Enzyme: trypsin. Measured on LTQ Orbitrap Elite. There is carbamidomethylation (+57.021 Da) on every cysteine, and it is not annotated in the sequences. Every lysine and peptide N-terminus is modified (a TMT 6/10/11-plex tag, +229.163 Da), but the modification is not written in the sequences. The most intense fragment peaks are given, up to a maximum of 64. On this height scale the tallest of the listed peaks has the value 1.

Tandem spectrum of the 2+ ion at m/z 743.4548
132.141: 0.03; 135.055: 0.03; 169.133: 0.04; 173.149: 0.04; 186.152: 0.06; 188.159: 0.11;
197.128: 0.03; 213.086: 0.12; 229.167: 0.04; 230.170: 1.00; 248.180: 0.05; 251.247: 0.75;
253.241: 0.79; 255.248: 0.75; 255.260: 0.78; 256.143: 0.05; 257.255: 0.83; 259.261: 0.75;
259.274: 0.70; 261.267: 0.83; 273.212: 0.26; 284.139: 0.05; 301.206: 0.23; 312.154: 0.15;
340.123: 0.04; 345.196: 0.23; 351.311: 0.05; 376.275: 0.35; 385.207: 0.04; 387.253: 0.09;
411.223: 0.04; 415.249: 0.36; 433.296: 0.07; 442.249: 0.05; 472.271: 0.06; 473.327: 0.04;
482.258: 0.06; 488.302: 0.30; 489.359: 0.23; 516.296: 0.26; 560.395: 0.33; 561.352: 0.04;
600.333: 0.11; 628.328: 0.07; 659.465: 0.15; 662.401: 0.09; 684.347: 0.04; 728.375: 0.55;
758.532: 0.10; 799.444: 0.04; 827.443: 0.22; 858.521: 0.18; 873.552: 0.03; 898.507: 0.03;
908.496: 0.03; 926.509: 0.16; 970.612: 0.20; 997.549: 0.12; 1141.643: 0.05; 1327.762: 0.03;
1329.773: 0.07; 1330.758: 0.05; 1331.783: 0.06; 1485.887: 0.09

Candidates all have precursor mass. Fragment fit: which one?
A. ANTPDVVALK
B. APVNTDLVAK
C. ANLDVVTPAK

Answer: A
b and y ions with a match: 14 for A, 4 for B and 3 for C.

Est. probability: 99%
Fragment assignments:
230.170,intact tag
273.212,a1
301.206,b1
312.154,internal-PDV
376.275,y1
385.207,internal-DVVA
387.253,a2
411.223,internal-PDVV
415.249,b2
482.258,internal-PDVVA
488.302,a3
489.359,y2
516.296,b3
560.395,y3
659.465,y4
728.375,b5
758.532,y5
799.444,a6
827.443,b6
873.552,y6
908.496,b7-H2O
926.509,b7
970.612,y7
997.549,b8